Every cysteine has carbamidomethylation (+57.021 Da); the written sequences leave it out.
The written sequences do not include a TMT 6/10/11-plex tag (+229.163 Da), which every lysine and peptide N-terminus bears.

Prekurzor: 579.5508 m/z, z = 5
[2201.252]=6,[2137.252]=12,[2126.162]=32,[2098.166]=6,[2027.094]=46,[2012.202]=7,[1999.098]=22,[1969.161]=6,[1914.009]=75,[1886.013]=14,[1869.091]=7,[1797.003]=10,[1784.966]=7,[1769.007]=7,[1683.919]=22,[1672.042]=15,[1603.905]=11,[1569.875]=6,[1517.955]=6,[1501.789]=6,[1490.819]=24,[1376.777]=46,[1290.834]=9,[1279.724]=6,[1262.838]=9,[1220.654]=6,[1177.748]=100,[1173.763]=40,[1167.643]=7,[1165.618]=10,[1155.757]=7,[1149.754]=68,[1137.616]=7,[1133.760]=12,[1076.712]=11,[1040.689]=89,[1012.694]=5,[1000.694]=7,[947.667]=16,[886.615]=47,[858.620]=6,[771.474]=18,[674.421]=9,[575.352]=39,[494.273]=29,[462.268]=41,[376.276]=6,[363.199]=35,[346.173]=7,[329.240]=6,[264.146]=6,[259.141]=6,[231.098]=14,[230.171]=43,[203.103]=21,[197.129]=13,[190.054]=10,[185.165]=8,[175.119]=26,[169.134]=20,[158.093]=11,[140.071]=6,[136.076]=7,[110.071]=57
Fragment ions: immonium H = 110.07 | immonium Y = 136.08 | y1-NH3 = 158.09 | y1 = 175.12 | tag ion = 230.17 | b1 = 329.24 | y4 = 494.27 | a4 = 858.62 | b4 = 886.62 | a6 = 1012.69 | b6 = 1040.69 | a7 = 1149.75 | b7 = 1177.75 | a8 = 1262.84 | y9 = 1279.72 | b8 = 1290.83 | y10 = 1376.78 | y11 = 1490.82 | b10 = 1517.96 | y12 = 1603.91
Candidate sequences:
1) VVTKPGHIINPIKAEDVGYR: confident
Modifications: only the fixed ones
Formula: C124[13C]12H224N31[15N]3O34
Monoisotopic mass: 2892.7158 Da
Error: +0.6 ppm
Share of listed intensity explained: 47%
Precursor neutral mass: 2892.718 Da
Residues whose order the peaks leave open: V2-K4, P5-G6, I12-D16, V17-Y19

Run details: The biological material was derived from Homo sapiens. Conditions of this sample: strain: iPSC line with NKX2-1 GFP and SFTPC tdTomato reporters; material: iPSC-derived alveolar epithelial type 2 cells; genotype: doxycycline-inducible KRAS G12D in AAVS1; extract: whole proteome; tmt mix: doxycycline vs vehicle. Peptides were generated by digestion with trypsin. Acquisition was done on Q Exactive HF-X. These are deconvoluted peaks, so an ion of higher charge, the precursor included, can appear at its 1+ m/z.